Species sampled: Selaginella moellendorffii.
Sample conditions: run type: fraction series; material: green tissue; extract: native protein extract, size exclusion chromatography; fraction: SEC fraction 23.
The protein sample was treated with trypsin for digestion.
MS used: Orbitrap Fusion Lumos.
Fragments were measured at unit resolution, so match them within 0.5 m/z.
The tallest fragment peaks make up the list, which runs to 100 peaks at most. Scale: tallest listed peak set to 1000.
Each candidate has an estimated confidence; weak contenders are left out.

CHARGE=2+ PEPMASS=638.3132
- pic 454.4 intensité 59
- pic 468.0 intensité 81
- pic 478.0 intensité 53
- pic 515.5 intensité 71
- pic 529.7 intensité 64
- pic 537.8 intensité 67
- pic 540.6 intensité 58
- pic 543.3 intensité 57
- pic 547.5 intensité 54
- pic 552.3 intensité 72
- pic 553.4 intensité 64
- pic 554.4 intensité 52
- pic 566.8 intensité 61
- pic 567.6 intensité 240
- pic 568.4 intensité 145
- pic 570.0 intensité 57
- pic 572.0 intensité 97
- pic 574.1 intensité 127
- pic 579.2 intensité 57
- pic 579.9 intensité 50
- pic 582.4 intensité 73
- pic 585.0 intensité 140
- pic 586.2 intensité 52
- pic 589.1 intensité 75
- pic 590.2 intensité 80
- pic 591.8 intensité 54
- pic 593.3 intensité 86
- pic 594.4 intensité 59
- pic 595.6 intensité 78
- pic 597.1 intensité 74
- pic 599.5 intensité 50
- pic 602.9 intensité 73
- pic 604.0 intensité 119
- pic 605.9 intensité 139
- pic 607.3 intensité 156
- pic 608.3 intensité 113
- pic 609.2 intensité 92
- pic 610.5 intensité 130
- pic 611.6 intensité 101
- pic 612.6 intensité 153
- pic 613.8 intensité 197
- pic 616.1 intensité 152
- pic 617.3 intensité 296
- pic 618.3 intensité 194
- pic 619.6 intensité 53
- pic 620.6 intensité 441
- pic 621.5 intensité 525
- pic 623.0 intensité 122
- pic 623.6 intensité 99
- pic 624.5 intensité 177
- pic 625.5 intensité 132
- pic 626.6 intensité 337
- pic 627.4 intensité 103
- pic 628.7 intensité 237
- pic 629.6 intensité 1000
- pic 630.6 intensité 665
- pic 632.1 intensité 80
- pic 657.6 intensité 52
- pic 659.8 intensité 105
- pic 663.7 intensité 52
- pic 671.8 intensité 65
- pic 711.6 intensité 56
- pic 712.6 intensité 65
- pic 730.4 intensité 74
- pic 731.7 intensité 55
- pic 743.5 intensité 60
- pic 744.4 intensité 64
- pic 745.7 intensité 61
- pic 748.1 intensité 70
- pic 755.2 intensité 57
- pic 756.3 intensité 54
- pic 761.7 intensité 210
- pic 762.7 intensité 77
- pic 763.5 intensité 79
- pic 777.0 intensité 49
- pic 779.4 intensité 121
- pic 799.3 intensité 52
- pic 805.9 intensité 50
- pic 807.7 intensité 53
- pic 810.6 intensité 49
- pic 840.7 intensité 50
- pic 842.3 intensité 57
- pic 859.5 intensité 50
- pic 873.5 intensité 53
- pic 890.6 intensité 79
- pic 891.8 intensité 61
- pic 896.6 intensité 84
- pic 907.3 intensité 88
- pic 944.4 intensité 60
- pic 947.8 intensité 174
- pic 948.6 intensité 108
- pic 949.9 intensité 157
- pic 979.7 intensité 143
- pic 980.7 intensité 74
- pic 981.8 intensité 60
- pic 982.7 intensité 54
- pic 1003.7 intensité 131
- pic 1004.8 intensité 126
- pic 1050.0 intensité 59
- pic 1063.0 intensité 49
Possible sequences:
1. AAGEGEGSEVLTR, very likely
Modifications: none | Elemental formula: C51H86N16O22 | Explained intensity: 16% | Neutral mass: 1274.612 Da
What each peak is:
  515.5 b6
  567.6 y11²⁺
  629.6 p-H2O²⁺
  761.7 y7
  762.7 y7+i
  947.8 y9
  948.6 y9+i